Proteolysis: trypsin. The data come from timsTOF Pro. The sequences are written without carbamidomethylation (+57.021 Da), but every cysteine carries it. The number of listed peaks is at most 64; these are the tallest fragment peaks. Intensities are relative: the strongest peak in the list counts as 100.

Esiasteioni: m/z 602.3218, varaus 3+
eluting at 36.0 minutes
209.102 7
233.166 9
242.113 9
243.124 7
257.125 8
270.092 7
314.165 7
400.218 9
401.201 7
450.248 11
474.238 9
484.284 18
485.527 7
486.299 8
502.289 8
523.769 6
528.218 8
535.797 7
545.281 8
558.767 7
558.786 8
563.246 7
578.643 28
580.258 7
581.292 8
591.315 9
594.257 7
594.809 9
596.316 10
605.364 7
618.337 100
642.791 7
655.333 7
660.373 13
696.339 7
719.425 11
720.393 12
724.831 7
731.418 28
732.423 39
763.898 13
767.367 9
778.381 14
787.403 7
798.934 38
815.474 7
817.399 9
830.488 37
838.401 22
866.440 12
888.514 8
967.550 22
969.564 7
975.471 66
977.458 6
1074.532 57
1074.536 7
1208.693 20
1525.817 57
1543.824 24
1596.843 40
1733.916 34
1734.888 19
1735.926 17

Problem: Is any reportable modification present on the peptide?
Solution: Negative.

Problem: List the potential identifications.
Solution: AHASTEGLAHVLPAFAGR
Probability: 99%

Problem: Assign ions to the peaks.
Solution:
209.10  b2
401.20  int. TEGL
450.25  y4
484.28  y9 2+
578.64  y17 3+
596.32  p-H2O 3+
618.34  y6
660.37  y13-H2O 2+
731.42  y7
767.37  b8
787.40  b16 2+
798.93  y16 2+
830.49  y8
838.40  b9
967.55  y9
975.47  b10
1074.53  b11
1208.69  y12
1525.82  y15
1596.84  y16
1733.92  y17